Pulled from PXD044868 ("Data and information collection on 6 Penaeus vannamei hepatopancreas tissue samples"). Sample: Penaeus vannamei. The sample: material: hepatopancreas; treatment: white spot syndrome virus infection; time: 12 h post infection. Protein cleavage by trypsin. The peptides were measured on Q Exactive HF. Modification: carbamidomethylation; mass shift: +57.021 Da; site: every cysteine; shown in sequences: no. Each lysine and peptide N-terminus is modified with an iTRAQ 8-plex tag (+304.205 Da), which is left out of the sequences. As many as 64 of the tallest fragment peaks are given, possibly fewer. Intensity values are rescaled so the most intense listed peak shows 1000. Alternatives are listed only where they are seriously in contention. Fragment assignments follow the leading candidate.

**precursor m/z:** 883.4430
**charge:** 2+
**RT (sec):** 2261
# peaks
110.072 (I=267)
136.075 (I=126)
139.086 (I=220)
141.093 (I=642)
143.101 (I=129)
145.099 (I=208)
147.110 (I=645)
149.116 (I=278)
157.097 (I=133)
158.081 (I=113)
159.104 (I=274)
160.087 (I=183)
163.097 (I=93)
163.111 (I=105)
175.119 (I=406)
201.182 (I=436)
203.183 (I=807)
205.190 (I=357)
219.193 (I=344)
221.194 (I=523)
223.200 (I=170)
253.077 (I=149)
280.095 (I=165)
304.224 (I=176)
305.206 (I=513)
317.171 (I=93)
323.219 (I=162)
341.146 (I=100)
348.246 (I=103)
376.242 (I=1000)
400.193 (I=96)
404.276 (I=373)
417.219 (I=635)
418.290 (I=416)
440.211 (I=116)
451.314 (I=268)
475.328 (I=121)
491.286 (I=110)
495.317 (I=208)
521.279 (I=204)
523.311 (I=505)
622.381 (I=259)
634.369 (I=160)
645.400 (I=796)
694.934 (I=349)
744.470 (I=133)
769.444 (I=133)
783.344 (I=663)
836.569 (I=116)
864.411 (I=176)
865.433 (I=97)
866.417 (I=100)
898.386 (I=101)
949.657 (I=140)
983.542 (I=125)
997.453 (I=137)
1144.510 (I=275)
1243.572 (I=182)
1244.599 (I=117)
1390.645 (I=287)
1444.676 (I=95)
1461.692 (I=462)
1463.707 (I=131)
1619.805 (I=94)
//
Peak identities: b1 = 376.242 | y6 = 783.344 | y3 = 417.219 | b2 = 523.311 | y1 = 175.119 | y11 = 1390.645 | y9 = 1144.510 | imm. H = 110.072 | b3 = 622.381 | a2 = 495.317 | y10 = 1243.572 | y8 = 997.453 | b4 = 769.444 | b10 = 1463.707 | b6 = 983.542 | a1 = 348.246 | y7 = 898.386 | y3-NH3 = 400.193
Top hit: AFVFVDNHDNQR
Chance of being right: 0.99
Chemical formula: C71[13C]7H116N23[15N]O23
Calculated mass: 1764.8850 Da
Intensity explained: 32%
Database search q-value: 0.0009